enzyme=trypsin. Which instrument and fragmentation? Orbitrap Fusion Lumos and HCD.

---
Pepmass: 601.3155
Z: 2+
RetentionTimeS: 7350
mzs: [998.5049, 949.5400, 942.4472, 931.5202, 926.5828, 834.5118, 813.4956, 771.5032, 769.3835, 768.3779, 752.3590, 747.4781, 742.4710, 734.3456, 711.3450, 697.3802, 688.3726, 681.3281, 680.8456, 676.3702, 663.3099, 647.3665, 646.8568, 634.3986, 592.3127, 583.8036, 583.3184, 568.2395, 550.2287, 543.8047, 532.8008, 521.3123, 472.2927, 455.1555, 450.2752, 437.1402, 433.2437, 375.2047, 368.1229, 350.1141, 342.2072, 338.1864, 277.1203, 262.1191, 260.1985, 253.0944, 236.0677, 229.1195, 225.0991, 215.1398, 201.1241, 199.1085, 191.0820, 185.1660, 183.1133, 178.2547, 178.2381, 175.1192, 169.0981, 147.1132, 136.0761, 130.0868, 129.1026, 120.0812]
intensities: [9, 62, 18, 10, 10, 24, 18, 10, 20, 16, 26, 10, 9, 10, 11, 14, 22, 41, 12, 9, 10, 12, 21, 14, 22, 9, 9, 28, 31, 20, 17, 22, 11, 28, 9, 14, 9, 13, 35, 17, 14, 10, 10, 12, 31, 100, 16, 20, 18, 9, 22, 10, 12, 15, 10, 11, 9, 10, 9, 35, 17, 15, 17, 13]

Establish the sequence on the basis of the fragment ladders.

The precursor has m/z 601.3155 and charge 2+, which gives a neutral mass of 1200.616 Da.

y series | from C-terminus | start H2O + H+ (19.018):
y1 147.1132: +128.0954 = K
y2 260.1985: +113.0853 = L/I
y3 450.2752: +190.0767 = W(+3.99)
y4 521.3123: +71.0371 = A
y5 634.3986: +113.0863 = L/I
y6 747.4781: +113.0795 = L/I
y7 834.5118: +87.0337 = S
y8 949.5400: +115.0282 = D
End of the y ladder to MH+: 252.08 = a mass that would fit D + H

b ladder, starting at 1.007 for a proton, read from the N-terminus:
b2 253.0944: +252.0871 = a mass that would fit D + H
b3 368.1229: +115.0285 = D
b4 455.1555: +87.0326 = S
b5 568.2395: +113.0840 = L/I
b6 681.3281: +113.0886 = L/I
b7 752.3590: +71.0309 = A
b8 942.4472: +190.0882 = W(+3.99)
From the final b ion to the full peptide (MH+, water subtracted): 241.17 = a mass that would fit K + L/I

These steps get as far as {252.0871}DSLLAW(+3.99)LK, leaving the gaps open. Each L may be isoleucine.

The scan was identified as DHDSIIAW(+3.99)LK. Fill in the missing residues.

DH weighs 252.086, for the gap of 252.0871.
Whole peptide: calculated 1200.614 Da, measured 1200.616.

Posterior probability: 90%
Fragment assignments:
- y1-H2O, 129.1026
- y1-NH3, 130.0868
- y1, 147.1132
- internal-SI-H2O, 183.1133
- internal-SI, 201.1241
- a2, 225.0991
- b2, 253.0944
- y2, 260.1985
- internal-AW(+3.99), 262.1191
- b3-H2O, 350.1141
- b3, 368.1229
- internal-IAW(+3.99), 375.2047
- y3-NH3, 433.2437
- b4-H2O, 437.1402
- y3, 450.2752
- b4, 455.1555
- y4, 521.3123
- y9++, 543.8047
- b5-H2O, 550.2287
- b5, 568.2395
- precursor-H2O++, 592.3127
- y5, 634.3986
- b6-H2O, 663.3099
- b6, 681.3281
- b7-H2O, 734.3456
- y6, 747.4781
- b7, 752.3590
- y7, 834.5118
- y8-H2O, 931.5202
- b8, 942.4472
- y8, 949.5400